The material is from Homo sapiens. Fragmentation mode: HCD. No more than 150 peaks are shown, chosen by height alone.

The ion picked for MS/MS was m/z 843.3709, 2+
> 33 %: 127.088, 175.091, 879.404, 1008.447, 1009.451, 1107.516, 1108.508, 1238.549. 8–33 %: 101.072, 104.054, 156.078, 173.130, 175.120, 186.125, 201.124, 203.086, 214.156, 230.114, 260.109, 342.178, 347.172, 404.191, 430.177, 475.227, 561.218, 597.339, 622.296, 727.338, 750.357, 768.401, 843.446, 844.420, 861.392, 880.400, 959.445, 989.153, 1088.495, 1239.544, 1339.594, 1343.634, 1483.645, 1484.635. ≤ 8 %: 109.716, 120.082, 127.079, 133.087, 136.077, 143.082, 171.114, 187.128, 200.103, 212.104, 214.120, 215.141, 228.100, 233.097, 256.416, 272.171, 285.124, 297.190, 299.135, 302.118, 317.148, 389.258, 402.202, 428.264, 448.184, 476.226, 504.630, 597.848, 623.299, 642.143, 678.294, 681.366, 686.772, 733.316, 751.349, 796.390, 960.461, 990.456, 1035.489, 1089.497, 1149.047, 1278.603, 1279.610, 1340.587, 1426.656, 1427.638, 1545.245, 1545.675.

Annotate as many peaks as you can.
m/z 1008.447: y9
m/z 1107.516: y10
m/z 1009.451: y9 M+1
m/z 1238.549: y11
m/z 879.404: y8
m/z 175.091: a2
m/z 750.357: y7
m/z 622.296: y6
m/z 404.191: y4
m/z 1339.594: y12
m/z 175.120: y1
m/z 475.227: y5
m/z 1239.544: y11 M+1
m/z 203.086: b2
m/z 1483.645: y14
m/z 104.054: imm(M)
m/z 880.400: y8 M+1
m/z 101.072: imm(Q)
m/z 430.177: b5-H2O
m/z 260.109: b3
m/z 561.218: b6-H2O
m/z 861.392: y8-H2O
m/z 347.172: y3
m/z 1340.587: y12 M+1
m/z 1426.656: y13
m/z 448.184: b5
m/z 733.316: y7-NH3
m/z 623.299: y6 M+1
m/z 120.082: imm(F)
m/z 678.294: b7
m/z 233.097: TM internal

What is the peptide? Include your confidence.
1) AMGSTMVEEQFAGGDR (99%)

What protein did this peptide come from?
GPI-anchor transamidase component GPAA1 (GPAA1, O43292), residues 54 to 69.